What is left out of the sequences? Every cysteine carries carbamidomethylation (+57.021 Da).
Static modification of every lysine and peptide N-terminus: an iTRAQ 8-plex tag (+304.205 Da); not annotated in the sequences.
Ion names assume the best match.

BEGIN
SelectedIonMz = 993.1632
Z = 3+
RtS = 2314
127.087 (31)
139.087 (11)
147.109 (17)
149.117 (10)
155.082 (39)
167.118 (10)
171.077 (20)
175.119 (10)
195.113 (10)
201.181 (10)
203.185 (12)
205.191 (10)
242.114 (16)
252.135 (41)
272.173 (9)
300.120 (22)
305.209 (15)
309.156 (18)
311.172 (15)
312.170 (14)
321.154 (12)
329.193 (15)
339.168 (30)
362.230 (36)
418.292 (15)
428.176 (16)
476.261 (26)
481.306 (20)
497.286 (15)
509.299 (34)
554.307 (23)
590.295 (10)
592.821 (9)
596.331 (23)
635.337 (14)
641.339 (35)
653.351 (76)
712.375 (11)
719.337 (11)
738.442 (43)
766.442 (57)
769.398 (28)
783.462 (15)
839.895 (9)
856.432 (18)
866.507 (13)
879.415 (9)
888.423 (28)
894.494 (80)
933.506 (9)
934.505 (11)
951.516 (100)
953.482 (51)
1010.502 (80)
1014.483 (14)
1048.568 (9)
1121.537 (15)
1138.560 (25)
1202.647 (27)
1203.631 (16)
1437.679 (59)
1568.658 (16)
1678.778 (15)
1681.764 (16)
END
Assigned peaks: 175.119 = y1 +R, 272.173 = y2 +P, 329.193 = y3 +G, 497.286 = y5 +PA, 554.307 = y6 +G, 641.339 = y7 +S, 712.375 = y8 +A, 769.398 = y9 +G, 856.432 = y10 +S, 953.482 = y11 +P, 1010.502 = y12 +G, 1138.560 = y13 +Q, 1437.679 = y16 +P[Oxidation]GE, 719.337 = y16²⁺, 1678.778 = y19 +PGS, 839.895 = y19²⁺, 888.423 = y20²⁺ +P, 362.230 = b1 +G, 509.299 = b2 +F, 596.331 = b3 +S, 653.351 = b4 +G, 766.442 = b5 +L, 894.494 = b6 +Q, 951.516 = b7 +G, 1048.568 = b8 +P, 1202.647 = b10 +PG, 312.170 = y3-NH3, 1121.537 = y13-NH3, 879.415 = y20-H2O²⁺, 635.337 = b4-H2O, 933.506 = b7-H2O, 934.505 = b7-NH3, 481.306 = a2, 738.442 = a5, 866.507 = a6, 127.087 = int. GP-CO, 155.082 = int. GP, 167.118 = int. PP-CO, 171.077 = int. P[Oxidation]G, 195.113 = int. PP, 242.114 = int. PGS, 252.135 = int. GPP, 300.120 = int. P[Oxidation]GE, 309.156 = int. GPPG, 339.168 = int. PPGS, 428.176 = int. P[Oxidation]GEQ
Putative peptide: GFSGLQGPPGPPGSP[Oxidation]GEQGPSGASGPAGPR - likely, 70%; none of these - long shot, 30%
Measured neutral mass: 2976.468 Da

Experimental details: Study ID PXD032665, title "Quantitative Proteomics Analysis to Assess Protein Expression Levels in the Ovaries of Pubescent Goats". Sample: Capra hircus. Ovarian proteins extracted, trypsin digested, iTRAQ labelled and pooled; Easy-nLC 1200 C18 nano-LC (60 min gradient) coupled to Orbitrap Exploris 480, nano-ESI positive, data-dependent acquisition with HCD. Recorded for this sample: strain: Anhui white goat; material: ovary; itraq mix: prepubertal and pubertal ovaries. Digestion: trypsin.